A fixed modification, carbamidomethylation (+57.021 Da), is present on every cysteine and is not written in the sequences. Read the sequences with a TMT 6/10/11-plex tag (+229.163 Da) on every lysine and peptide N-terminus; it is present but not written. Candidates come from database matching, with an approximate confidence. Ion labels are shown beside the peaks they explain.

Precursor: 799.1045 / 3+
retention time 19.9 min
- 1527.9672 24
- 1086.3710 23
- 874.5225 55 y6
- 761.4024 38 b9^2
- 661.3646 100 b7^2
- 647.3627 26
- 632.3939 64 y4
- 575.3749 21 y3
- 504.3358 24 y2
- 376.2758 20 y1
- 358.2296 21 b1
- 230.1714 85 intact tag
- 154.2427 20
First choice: QKYEEGQAELEGAQK
Match probability: 0.99
Modifications: only the fixed ones
Calculated monoisotopic mass: 2394.2999 Da
Error: -3.4 ppm
Backbone bonds with an ion: 7 of 14
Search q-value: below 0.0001

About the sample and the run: The sample was taken from Danio rerio. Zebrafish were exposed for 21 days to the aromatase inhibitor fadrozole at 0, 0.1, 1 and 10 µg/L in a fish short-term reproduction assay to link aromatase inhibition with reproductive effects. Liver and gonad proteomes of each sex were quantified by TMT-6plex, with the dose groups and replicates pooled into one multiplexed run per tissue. The protein sample was treated with trypsin for digestion. Spectra were acquired on Q Exactive.